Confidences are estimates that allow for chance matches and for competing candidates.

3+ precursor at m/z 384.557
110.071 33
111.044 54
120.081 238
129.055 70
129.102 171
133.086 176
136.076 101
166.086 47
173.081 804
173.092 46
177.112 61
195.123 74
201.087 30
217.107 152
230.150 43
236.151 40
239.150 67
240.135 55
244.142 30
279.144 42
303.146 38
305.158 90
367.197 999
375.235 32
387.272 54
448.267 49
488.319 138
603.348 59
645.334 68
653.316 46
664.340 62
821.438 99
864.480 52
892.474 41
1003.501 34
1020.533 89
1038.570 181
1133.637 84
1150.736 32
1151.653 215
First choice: YRKTDTVRL [strong]
Monoisotopic mass: 1150.6459 Da | Explained intensity: 16% | Protein: LIM domain only protein 7 (LMO7, Q8WWI1) | Position in protein: 900-908 | Taxon: Homo sapiens | Precursor neutral mass: 1150.649 Da | Order not shown by the fragments: Y1-K3, V7-L9
Fragment matches: 136.08 -> imm. Y, 236.15 -> y4-NH3²⁺, 303.15 -> b2-NH3, 387.27 -> y3, 448.27 -> b3, 488.32 -> y4, 603.35 -> y5, 664.34 -> b5, 1151.65 -> prec

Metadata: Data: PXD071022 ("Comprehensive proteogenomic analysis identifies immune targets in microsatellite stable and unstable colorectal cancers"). The sample derives from Homo sapiens. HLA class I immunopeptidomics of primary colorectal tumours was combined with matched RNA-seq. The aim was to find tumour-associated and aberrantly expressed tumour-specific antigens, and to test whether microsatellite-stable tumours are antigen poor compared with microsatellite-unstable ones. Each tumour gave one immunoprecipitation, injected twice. Conditions of this sample: material: primary tumor tissue (large intestine); clinical group: colorectal adenocarcinoma; extract: HLA class I peptides (W6/32 immunoprecipitation). The peptides were not produced by a protease digestion step. The mass spectrometer used for acquisition was Orbitrap Ascend.